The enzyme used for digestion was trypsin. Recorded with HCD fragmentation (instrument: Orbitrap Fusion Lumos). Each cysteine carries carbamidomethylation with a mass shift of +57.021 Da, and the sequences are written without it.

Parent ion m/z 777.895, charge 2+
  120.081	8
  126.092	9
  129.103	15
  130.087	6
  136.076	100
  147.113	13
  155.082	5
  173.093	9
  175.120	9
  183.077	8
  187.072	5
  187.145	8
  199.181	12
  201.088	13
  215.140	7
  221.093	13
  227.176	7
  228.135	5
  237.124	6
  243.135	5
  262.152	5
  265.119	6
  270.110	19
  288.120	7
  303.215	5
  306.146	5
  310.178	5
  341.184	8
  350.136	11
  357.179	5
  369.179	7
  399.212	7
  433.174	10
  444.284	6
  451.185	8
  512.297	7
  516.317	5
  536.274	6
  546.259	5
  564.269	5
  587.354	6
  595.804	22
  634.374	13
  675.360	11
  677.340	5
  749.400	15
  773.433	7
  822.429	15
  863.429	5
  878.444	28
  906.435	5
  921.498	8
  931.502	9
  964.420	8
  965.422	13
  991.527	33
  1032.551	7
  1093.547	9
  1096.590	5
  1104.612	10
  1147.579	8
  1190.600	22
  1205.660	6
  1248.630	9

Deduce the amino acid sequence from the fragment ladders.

Precursor m/z = 777.895, charge = 2+, neutral mass = 1553.775 Da.

From the C-terminus, the y series, with water plus one proton (19.018) as its origin:
y1 147.113: +128.095 = K
y2 303.215: +156.102 = R
y? 634.374: +331.159 = a stretch of undetermined residues
y? 749.400: +115.026 = D
y? 878.444: +129.044 = E
y? 991.527: +113.083 = L/I
y? 1104.612: +113.085 = L/I
y? 1205.660: +101.048 = T
The whole peptide (MH+) lies 349.12 above the last y ion, matching possibly W + Y

Take a proton (1.007) as the start and read the b series from the N-terminus:
b2 221.093: +220.086 = possibly G + Y
b3 350.136: +129.043 = E
b4 451.185: +101.049 = T
b5 564.269: +113.084 = L/I

That gives <220.086>ETLLED<331.159>RK; these steps do not settle the rest. L = Leu or Ile.

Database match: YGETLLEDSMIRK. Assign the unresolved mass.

Gap 220.086 -> YG (220.085)
Gap 331.159 -> SMI (331.157)
The whole peptide comes to 1553.776 Da, against 1553.775 measured.

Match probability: 99%
Ions assigned: 136.076 imm Y, 991.527 y8, 878.444 y7, 270.110 internal GET-H2O, 129.103 y1-H2O, 749.400 y6, 147.113 y1, 221.093 b2, 634.374 y5, 199.181 internal LL-CO, 350.136 b3, 1104.612 y9, 433.174 b4-H2O, 451.185 b4, 187.145 internal TL-CO, 215.140 internal TL, 227.176 internal LL, 288.120 internal GET, 130.087 y1-NH3, 536.274 a5, 1205.660 y10, 546.259 b5-H2O, 564.269 b5, 187.072 internal GE, 243.135 internal LE, 303.215 y2